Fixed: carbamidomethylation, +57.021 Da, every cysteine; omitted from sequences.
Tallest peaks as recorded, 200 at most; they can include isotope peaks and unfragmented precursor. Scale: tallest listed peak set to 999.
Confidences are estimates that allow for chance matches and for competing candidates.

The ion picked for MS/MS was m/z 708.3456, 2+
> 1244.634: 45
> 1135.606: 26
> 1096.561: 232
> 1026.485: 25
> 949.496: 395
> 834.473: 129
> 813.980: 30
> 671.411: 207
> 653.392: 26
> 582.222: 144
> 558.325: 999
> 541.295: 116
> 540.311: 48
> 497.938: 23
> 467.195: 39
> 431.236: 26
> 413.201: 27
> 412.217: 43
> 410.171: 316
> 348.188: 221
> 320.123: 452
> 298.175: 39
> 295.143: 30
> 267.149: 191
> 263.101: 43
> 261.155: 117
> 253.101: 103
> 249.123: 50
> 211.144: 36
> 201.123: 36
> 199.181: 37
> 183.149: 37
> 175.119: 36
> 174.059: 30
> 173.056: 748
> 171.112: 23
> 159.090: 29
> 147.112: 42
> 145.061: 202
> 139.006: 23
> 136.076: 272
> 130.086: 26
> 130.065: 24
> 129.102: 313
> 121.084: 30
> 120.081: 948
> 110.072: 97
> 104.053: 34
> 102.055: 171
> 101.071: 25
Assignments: y1 = 147.112; y2 = 261.155; y3 = 348.188; y5 = 558.325; y6 = 671.411; y7 = 834.473; y8 = 949.496; y9 = 1096.561; b1 = 173.056; b2 = 320.123; b3 = 467.195; b4 = 582.222; y1-H2O = 129.102; y1-NH3 = 130.086; y5-H2O = 540.311; y5-NH3 = 541.295; y6-H2O = 653.392; a1 = 145.061; int. LP-CO = 183.149; int. LS = 201.123; int. LP = 211.144; int. FD = 263.101; int. FF-CO = 267.149; int. FF = 295.143; int. PLS = 298.175; int. FFD = 410.171; int. PLSN = 412.217; immonium E = 102.055; immonium F = 120.081; immonium Y = 136.076; immonium F isotope = 121.084; b1 isotope = 174.059
Candidates:
#1 [Carbamyl]-EFFDYLPLSNK | good
Monoisotopic mass: 1414.6769 Da | Matched intensity: 91% | Bond coverage: 9 of 10 | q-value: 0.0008 | Source protein: Propionyl-CoA carboxylase beta chain, mitochondrial (NEMVEDRAFT_v1g188859, A7SED5) | Location: 281-291 | Precursor neutral mass: 1414.677 Da | Order not fixed by the main ion series: P7-L8

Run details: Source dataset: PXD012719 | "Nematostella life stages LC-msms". Source species: Nematostella vectensis. The protein sample was treated with trypsin for digestion. Spectrometer: Q Exactive. Multiply charged fragments may be listed at their singly charged m/z, since the data were charge-deconvoluted.